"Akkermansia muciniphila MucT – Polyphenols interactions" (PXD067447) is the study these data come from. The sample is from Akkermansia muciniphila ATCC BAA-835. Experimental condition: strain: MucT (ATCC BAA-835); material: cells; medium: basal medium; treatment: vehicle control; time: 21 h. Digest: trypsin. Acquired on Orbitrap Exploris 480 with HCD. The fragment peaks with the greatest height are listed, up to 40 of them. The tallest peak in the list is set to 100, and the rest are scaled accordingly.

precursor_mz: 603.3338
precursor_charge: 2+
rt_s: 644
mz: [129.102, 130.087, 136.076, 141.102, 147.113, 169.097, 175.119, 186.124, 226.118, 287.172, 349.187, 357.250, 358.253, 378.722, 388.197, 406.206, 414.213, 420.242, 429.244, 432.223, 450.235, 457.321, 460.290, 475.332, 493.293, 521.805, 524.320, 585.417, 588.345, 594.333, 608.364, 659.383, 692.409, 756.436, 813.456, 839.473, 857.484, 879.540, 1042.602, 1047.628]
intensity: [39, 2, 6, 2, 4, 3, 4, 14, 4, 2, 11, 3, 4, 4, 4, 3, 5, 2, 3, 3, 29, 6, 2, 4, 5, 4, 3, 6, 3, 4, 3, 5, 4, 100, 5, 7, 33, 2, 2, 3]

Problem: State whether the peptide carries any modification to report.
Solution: Modifications to report: none.

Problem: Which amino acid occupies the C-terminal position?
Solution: R, that is, arginine.

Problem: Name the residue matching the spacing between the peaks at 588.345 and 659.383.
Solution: The step is 71.038; alanine (A) has residue mass 71.037 and matches it.

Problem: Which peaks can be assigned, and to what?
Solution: {"y1": 175.12, "y4": 460.29, "y5": 588.35, "y6": 659.38, "y7": 756.44, "y7^2+": 378.72, "y8": 857.48, "y8^2+": 429.24, "y9^2+": 493.29, "y10": 1042.60, "y10^2+": 521.81, "b3": 349.19, "b4": 450.24, "y8-H2O": 839.47, "y8-H2O^2+": 420.24, "b4-H2O": 432.22, "precursor-H2O^2+": 594.33, "internal PA-CO": 141.10, "internal PA": 169.10, "internal GK": 186.12, "internal GKT": 287.17, "immonium Y": 136.08}

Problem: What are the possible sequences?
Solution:
  YGKTPAQTALR [high]